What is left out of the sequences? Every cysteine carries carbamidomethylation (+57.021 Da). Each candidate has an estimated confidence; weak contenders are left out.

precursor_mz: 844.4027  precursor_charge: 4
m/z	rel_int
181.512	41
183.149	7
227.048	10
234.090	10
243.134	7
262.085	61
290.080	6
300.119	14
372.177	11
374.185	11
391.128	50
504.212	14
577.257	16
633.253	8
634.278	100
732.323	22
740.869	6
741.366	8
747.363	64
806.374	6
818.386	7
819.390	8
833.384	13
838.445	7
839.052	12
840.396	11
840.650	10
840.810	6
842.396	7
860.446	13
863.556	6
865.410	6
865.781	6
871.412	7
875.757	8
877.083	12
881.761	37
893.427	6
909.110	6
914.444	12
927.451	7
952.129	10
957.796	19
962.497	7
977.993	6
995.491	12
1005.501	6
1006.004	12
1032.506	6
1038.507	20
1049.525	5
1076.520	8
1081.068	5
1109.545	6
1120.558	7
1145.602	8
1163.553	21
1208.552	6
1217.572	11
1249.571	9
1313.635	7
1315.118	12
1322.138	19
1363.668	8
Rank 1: TCEIEVPIGCDFKPLHDTVSDTILGGESER
Certainty: 90%
PTMs: only the fixed ones | Formula: C143H228N38O52S2 | Precursor error: +0.3 ppm | Cleavages seen: 12 of 29 | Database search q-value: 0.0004 | Source protein: Uncharacterized protein (CHLRE_11g475600v5, A0A2K3D8B9) | Location: 29-58 | Organism: Chlamydomonas reinhardtii | Precursor neutral mass: 3373.582 Da
Explained peaks: 577.26 is y5, 634.28 is y6, 747.36 is y7, 374.19 is y7++, 860.45 is y8, 1076.52 is y10, 1163.55 is y11, 1363.67 is y13, 1322.14 is y24++, 881.76 is y24+++, 957.80 is y26+++, 1038.51 is y28+++, 262.09 is b2, 391.13 is b3, 504.21 is b4, 633.25 is b5, 732.32 is b6, 839.05 is b22+++, 914.44 is b24+++, 1208.55 is y22-NH3++, 1313.64 is y24-NH3++, 871.41 is b15-H2O++, 1249.57 is b22-NH3++, 234.09 is a2, 243.13 is int(EI), 290.08 is int(CE), 372.18 is int(EIE)

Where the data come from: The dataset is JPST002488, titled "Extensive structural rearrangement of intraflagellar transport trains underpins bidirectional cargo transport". Origin (species): Chlamydomonas reinhardtii. Sample conditions: strain: CC-4422 (dhc1b-3, mt+); genotype: dhc1b-3 temperature-sensitive dynein-2 heavy chain mutant; material: cilia; treatment: 34 °C for 10 hours, in situ DSSO cross-linking; medium: Tris-acetate-phosphate (TAP); extract: DSSO cross-linked peptides, size exclusion chromatography fraction; fraction: SEC A4. Cleaved with trypsin. What were the spectra measured on? Orbitrap Eclipse.